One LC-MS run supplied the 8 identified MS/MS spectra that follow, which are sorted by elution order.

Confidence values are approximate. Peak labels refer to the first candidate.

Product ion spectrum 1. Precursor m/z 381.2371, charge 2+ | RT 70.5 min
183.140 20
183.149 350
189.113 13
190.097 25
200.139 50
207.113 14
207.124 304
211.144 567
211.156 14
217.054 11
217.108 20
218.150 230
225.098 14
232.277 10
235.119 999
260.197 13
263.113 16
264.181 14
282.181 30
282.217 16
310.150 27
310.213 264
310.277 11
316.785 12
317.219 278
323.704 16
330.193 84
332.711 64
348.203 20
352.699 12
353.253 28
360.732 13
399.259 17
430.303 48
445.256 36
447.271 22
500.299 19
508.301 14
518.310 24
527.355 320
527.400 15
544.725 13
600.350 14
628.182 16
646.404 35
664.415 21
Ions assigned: 218.150 is y2, 317.219 is y3, 430.303 is y4, 527.355 is y5, 264.181 is y5²⁺, 664.415 is y6, 332.711 is y6²⁺, 235.119 is b2, 445.256 is b4, 200.139 is y2-H2O, 217.108 is b2-H2O, 207.124 is a2, 183.149 is internal PI-CO, 211.144 is internal PI, 310.213 is internal PIV, 348.203 is internal HPI, 447.271 is internal HPIV
Best match: PHPIVAK, probability 98%
Matched intensity: 86%
Cleavages seen: 5 of 6
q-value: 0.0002

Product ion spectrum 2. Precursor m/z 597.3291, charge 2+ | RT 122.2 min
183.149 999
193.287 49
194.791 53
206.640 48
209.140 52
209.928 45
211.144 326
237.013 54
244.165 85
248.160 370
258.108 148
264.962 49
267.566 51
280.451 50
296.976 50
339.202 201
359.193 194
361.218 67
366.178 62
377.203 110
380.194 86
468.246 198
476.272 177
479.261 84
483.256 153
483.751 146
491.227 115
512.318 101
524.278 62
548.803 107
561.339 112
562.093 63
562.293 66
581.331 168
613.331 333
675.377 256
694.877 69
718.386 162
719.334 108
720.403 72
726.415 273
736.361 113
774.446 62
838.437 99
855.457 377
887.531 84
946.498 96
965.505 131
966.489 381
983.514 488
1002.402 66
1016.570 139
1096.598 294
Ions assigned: 248.160 is y2, 377.203 is y3, 476.272 is y4, 613.331 is y5, 726.415 is y6, 855.457 is y7, 983.514 is y8, 1096.598 is y9, 548.803 is y9²⁺, 211.144 is b2, 339.202 is b3, 468.246 is b4, 581.331 is b5, 718.386 is b6, 946.498 is b8, 524.278 is b9²⁺, 359.193 is y3-H2O, 838.437 is y7-NH3, 965.505 is y8-H2O, 966.489 is y8-NH3, 483.256 is y8-H2O²⁺, 483.751 is y8-NH3²⁺, 183.149 is a2, 258.108 is internal QE, 366.178 is internal HVE, 380.194 is internal EIH, 479.261 is internal EIHV
Best match: PLQEIHVETK, probability 99%
Matched intensity: 75%
Cleavages seen: 9 of 9
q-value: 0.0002

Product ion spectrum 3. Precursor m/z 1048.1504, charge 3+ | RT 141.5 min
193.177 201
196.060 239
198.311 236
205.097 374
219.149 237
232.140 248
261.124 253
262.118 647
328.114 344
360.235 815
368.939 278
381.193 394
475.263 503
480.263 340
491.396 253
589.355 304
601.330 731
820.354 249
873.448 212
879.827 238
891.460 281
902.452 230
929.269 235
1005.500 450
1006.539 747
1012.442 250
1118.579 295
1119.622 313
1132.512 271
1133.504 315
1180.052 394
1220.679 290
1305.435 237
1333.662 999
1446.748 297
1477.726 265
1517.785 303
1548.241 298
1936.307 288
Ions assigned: 360.235 is y3, 475.263 is y4, 891.460 is y8, 1005.500 is y9, 1118.579 is y10, 1333.662 is y12, 1446.748 is y13, 1517.785 is y14, 1180.052 is y22²⁺, 205.097 is b2, 262.118 is b3, 873.448 is y8-H2O, 328.114 is internal PDD
Best match: GFGFVEM[Oxidation]PDDAEANEAISQLNESSLN[Deamidated]GRK, probability 90%
Matched intensity: 43%
Cleavages seen: 11 of 28
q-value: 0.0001

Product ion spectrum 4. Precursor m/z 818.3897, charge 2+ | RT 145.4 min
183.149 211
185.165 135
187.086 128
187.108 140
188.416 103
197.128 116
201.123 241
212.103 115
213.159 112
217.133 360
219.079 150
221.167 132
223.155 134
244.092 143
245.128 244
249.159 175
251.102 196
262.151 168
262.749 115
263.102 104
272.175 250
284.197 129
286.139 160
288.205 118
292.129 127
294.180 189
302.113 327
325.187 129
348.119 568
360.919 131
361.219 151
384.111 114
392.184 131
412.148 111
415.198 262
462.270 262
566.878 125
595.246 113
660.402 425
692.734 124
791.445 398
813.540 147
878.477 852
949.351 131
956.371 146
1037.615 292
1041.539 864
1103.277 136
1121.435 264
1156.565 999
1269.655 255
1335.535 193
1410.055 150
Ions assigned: 262.151 is y2, 361.219 is y3, 660.402 is y6, 791.445 is y7, 878.477 is y8, 1041.539 is y9, 1156.565 is y10, 1269.655 is y11, 348.119 is b3-H2O, 185.165 is internal VI-CO, 187.108 is internal SV, 213.159 is internal VI, 219.079 is internal SM, 251.102 is internal SY, 392.184 is internal YLD
Best match: DSYLDYSMSVIVSR at M+1, probability 99%
Matched intensity: 46%
Cleavages seen: 8 of 13
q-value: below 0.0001

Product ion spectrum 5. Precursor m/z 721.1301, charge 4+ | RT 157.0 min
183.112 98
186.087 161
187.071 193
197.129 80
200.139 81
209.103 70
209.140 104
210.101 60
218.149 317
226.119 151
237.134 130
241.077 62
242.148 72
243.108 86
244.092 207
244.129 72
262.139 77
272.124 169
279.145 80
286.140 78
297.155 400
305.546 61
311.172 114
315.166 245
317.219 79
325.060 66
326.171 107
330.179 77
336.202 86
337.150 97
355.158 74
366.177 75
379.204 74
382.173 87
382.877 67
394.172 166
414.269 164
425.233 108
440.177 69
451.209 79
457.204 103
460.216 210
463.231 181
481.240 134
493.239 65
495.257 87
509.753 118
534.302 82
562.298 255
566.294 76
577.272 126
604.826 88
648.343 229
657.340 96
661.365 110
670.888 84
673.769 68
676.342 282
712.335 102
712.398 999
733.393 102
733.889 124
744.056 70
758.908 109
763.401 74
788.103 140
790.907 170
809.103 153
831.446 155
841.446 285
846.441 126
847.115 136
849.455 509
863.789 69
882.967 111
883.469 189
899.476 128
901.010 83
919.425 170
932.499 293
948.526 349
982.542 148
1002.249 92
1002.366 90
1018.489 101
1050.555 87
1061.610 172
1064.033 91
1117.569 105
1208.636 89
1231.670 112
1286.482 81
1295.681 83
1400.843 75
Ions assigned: 218.149 is y2, 317.219 is y3, 414.269 is y4, 712.398 is y7, 849.455 is y8, 425.233 is y8²⁺, 948.526 is y9, 1061.610 is y10, 1208.636 is y11, 604.826 is y11²⁺, 1295.681 is y12, 648.343 is y12²⁺, 733.393 is y14²⁺, 790.907 is y15²⁺, 882.967 is y17²⁺, 932.499 is y18²⁺, 1050.555 is y20²⁺, 809.103 is y23³⁺, 847.115 is y24³⁺, 187.071 is b2, 244.092 is b3, 457.204 is b5, 919.425 is b9, 460.216 is b9²⁺, 1018.489 is b10, 509.753 is b10²⁺, 1117.569 is b11, 200.139 is y2-H2O, 831.446 is y8-H2O, 1231.670 is y12-CH4SO, 758.908 is y15-CH4SO²⁺, 440.177 is b5-NH3, 451.209 is b9-H2O²⁺, 197.129 is internal PV, 209.140 is internal HV-CO, 237.134 is internal HV, 272.124 is internal N[Deamidated]GV, 286.140 is internal LDG, 311.172 is internal VNP, 326.171 is internal PVE, 336.202 is internal HVV, 366.177 is internal VEH, 463.231 is internal PVEH, 495.257 is internal PSNPV, 562.298 is internal PVEHV, 566.294 is internal PSNPVA, 661.365 is internal PVEHVV, 733.889 is y14²⁺ isotope, 883.469 is y17²⁺ isotope
Best match: AN[Deamidated]GVNPVEHVVALDGLSM[Oxidation]IVHPSNPVAK, probability 90% / ANGVN[Deamidated]PVEHVVALDGLSM[Oxidation]IVHPSNPVAK, probability 5%
Matched intensity: 62%
Cleavages seen: 19 of 27
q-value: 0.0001

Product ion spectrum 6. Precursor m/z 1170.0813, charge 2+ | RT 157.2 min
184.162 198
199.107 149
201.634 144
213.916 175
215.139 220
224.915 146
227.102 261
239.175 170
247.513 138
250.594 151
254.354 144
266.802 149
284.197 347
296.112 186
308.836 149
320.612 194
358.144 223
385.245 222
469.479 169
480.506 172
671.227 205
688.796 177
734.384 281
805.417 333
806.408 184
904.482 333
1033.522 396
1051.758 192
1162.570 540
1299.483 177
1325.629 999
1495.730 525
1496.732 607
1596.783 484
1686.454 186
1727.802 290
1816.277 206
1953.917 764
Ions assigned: 734.384 is y7, 805.417 is y8, 904.482 is y9, 1033.522 is y10, 1162.570 is y11, 1325.629 is y12, 1495.730 is y14, 1596.783 is y15, 1727.802 is y16, 1953.917 is y18, 284.197 is b3, 385.245 is b4, 199.107 is internal TP, 215.139 is internal LT, 227.102 is internal PE, 358.144 is internal PEM, 1496.732 is y14 isotope
Best match: VALTPEMTGLYEEVASNASTVR at M+1, probability 99%
Matched intensity: 66%
Cleavages seen: 11 of 21
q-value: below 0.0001

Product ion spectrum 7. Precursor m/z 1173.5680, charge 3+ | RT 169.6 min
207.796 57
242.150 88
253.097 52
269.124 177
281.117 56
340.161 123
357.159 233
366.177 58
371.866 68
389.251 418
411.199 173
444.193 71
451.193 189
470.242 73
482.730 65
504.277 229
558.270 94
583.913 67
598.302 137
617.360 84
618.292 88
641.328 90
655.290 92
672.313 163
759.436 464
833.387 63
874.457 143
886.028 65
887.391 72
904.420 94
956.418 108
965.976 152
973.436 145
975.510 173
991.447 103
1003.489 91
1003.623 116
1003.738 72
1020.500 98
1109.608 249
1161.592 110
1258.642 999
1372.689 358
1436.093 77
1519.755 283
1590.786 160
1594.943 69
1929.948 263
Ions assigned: 389.251 is y3, 504.277 is y4, 617.360 is y5, 759.436 is y7, 874.457 is y8, 975.510 is y9, 1161.592 is y10, 1258.642 is y11, 1372.689 is y12, 1519.755 is y13, 1590.786 is y14, 1929.948 is y18, 618.292 is b6, 833.387 is b8, 904.420 is b9, 991.447 is b10, 1020.500 is y19-H2O²⁺, 887.391 is b9-NH3, 973.436 is b10-H2O, 242.150 is internal QI, 269.124 is internal PGN, 340.161 is internal PGNA, 357.159 is internal PMQ, 411.199 is internal PGNAA, 444.193 is internal SPMQ, 470.242 is internal PMQI, 558.270 is internal PGNAAF, 598.302 is internal PMQIQ
Best match: MTGLSQSQASPMQIQPGNAAFNPWTDAALDTIR at M+1, probability 98%
Matched intensity: 74%
Cleavages seen: 16 of 32
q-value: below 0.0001

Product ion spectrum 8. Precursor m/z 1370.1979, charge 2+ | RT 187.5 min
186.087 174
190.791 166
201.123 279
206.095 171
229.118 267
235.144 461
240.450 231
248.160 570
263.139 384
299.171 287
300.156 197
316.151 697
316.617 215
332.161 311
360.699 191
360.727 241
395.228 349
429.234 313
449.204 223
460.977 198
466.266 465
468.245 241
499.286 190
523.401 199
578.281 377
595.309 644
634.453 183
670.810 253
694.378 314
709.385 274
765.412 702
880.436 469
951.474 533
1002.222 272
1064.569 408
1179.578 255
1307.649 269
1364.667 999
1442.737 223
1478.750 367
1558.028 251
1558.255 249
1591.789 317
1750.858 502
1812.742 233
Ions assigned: 248.160 is y2, 395.228 is y3, 466.266 is y4, 595.309 is y5, 694.378 is y6, 765.412 is y7, 880.436 is y8, 951.474 is y9, 1064.569 is y10, 1179.578 is y11, 1307.649 is y13, 1364.667 is y14, 1591.789 is y16, 263.139 is b2, 578.281 is b5, 332.161 is b3-H2O, 235.144 is a2, 186.087 is internal GQ, 201.123 is internal SL, 229.118 is internal LD, 299.171 is internal LGQ, 300.156 is internal ADI, 316.151 is internal SLD, 429.234 is internal SLDL, 449.204 is internal EAFT
Best match: YVSLDLGQLSANLGGADIADAVEAFTK at M+1, probability 95%
Matched intensity: 68%
Cleavages seen: 15 of 26
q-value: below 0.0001

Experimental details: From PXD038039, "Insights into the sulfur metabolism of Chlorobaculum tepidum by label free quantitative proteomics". This sample is of Chlorobaculum tepidum TLS origin. The sample: material: whole cell lysate; time: 20 hours post incubation. For digestion, trypsin was used. Acquired with HCD fragmentation.